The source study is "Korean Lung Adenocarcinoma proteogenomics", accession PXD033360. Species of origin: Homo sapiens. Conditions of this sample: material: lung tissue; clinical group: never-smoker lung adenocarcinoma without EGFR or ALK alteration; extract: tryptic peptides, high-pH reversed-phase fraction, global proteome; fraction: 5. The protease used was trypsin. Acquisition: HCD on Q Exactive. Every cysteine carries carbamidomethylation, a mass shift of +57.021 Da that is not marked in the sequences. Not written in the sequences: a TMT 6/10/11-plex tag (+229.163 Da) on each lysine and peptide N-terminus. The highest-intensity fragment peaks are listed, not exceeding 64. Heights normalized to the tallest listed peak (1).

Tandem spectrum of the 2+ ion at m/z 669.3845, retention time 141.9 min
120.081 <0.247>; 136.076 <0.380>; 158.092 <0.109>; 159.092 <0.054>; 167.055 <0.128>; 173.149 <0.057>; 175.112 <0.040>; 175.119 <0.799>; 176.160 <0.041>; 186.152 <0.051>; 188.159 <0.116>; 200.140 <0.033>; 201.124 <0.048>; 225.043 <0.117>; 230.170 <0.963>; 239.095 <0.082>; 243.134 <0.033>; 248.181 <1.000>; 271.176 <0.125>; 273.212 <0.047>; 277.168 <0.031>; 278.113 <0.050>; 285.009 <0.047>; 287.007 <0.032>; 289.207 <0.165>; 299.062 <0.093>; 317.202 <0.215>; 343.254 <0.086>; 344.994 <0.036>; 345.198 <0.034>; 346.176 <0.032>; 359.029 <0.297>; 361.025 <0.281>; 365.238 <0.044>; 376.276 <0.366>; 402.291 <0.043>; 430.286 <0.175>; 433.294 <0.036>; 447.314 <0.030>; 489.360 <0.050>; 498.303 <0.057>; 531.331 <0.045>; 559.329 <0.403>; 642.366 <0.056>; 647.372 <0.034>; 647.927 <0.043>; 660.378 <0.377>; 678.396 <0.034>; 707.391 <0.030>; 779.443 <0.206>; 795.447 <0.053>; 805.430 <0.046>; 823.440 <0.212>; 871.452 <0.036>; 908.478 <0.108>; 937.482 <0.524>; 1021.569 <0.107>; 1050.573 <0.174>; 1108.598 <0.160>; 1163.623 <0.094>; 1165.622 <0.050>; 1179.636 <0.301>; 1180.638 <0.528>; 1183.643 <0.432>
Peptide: SLETYNLLR
Certainty: secure
Modifications: only the fixed ones | Monoisotopic mass: 1336.7554 Da | Share of listed intensity explained: 51% | Cleavages seen: 8 of 8 | Protein match: Plectin (PLEC, Q15149) | Position in protein: 3796-3804 | Taxon: Homo sapiens | Observed mass: 1336.754 Da
Matched peaks: 175.119 -> y1; 678.396 -> y5; 779.443 -> y6; 908.478 -> y7; 1021.569 -> y8; 317.202 -> b1; 430.286 -> b2; 559.329 -> b3; 660.378 -> b4; 823.440 -> b5; 937.482 -> b6; 1050.573 -> b7; 158.092 -> y1-17; 271.176 -> y2-17; 498.303 -> y4-17; 642.366 -> b4-18; 805.430 -> b5-18; 289.207 -> a1; 402.291 -> a2; 531.331 -> a3; 795.447 -> a5; 243.134 -> internal LE; 278.113 -> internal YN; 136.076 -> Y immonium; 230.170 -> intact tag